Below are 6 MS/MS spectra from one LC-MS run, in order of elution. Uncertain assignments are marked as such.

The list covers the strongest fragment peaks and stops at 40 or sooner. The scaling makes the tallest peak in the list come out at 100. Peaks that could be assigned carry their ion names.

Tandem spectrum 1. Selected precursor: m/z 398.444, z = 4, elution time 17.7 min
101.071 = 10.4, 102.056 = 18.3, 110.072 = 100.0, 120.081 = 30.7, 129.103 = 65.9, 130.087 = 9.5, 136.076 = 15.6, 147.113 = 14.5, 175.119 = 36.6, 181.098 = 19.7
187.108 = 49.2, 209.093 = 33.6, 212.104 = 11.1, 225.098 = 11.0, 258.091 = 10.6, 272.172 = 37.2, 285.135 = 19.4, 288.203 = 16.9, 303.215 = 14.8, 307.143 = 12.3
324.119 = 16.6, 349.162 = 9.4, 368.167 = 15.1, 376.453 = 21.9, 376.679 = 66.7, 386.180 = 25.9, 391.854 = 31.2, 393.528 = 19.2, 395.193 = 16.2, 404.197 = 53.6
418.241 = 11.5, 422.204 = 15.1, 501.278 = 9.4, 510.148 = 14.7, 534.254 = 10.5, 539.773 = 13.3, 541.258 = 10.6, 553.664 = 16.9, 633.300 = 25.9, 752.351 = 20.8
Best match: no confident match

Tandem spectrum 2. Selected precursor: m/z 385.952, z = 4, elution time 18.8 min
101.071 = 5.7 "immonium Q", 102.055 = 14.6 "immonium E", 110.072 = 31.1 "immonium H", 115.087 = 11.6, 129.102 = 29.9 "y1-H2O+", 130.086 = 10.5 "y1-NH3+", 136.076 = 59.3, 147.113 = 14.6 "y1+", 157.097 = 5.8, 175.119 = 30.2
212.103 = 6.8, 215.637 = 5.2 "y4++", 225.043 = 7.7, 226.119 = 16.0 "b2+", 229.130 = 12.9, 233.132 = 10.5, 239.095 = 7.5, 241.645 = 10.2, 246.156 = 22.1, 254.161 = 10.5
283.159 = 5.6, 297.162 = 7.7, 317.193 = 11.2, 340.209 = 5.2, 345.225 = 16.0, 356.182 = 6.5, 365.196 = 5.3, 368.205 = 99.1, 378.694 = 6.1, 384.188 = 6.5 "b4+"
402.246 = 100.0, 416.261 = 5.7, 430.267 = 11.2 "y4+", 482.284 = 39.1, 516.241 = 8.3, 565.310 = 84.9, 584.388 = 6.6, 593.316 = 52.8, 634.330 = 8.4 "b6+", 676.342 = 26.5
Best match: PQSAIHHPNEPSVK, probable
Bonds covered: 5 of 13

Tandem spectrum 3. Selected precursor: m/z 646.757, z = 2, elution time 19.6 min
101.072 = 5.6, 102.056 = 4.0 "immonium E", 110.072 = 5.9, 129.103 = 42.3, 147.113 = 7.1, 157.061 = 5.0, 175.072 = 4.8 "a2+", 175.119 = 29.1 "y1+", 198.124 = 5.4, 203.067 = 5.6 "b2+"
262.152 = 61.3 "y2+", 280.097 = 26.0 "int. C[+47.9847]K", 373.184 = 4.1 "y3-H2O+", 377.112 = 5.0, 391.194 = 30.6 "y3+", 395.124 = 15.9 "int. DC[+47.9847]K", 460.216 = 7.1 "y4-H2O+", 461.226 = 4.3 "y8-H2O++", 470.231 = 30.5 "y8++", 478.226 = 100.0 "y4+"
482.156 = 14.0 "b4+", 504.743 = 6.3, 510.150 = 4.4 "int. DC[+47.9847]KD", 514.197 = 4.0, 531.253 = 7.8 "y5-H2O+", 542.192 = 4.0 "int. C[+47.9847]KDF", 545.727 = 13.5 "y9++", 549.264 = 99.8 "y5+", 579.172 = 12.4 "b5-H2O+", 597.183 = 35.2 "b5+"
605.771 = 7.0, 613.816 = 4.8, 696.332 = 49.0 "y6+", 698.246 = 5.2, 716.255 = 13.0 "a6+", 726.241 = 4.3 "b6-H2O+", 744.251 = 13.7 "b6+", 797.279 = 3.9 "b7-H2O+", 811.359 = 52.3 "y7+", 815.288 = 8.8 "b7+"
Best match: SDC[+47.9847]KDFASESR, probable
Bonds covered: 9 of 10

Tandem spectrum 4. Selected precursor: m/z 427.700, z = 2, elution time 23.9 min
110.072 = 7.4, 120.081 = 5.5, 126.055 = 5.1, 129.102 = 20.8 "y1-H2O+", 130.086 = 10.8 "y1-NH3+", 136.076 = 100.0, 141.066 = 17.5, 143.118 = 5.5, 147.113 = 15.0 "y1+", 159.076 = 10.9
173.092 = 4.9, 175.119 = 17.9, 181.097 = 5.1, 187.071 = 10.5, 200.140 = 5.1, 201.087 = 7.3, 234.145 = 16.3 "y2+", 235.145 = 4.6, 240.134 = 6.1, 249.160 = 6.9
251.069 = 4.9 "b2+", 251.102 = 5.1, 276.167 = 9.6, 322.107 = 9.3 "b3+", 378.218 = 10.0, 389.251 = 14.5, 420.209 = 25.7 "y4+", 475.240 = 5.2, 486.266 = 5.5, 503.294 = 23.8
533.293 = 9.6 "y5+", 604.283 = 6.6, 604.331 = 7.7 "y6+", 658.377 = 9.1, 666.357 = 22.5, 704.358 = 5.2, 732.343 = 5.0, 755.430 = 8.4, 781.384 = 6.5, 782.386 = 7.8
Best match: VC[+47.9847]ALGESK, probable
Bonds covered: 5 of 7

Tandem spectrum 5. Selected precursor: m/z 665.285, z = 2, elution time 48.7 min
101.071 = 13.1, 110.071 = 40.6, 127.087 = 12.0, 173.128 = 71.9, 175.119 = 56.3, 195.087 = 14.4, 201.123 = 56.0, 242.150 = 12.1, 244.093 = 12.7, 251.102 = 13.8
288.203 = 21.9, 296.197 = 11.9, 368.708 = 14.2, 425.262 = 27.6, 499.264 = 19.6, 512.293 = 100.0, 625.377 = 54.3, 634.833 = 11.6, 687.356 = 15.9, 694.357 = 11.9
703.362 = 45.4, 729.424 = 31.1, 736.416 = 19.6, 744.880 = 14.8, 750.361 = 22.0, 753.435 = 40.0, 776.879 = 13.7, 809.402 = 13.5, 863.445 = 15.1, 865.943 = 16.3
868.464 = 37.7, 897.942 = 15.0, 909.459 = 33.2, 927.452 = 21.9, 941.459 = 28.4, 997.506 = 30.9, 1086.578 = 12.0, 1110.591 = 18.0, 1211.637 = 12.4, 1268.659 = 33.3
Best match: none found

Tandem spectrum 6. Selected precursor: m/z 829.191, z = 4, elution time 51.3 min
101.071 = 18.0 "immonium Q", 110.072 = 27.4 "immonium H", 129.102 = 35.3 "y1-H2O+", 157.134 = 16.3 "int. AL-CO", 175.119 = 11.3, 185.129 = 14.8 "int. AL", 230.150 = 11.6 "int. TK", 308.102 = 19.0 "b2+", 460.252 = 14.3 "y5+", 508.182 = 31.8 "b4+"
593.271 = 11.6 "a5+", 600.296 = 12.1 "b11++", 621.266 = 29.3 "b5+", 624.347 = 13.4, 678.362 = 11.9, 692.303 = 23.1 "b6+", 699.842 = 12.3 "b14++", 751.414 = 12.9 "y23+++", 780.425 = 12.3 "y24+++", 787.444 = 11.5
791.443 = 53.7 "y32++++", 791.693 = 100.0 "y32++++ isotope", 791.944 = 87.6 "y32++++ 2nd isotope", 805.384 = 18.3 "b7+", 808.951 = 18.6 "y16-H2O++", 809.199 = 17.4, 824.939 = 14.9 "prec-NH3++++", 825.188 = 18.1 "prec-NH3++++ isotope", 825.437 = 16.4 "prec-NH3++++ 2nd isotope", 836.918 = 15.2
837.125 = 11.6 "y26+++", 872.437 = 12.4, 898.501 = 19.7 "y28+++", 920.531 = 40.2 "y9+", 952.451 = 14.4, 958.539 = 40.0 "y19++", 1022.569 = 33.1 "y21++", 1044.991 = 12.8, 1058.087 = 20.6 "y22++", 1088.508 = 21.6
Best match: C[+47.9847]REALAIAVSHAGAPIANAATQTKPLHIGNAAK, possible

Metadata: The sample was prepared from Mus musculus. Conditions of this sample: strain: T. gondii ME49 expressing GFP and luciferase; material: bone marrow-derived dendritic cells; treatment: Toxoplasma gondii infection; time: 2 h post-infection. The sample was digested using trypsin. Instrument: Q Exactive HF, HCD.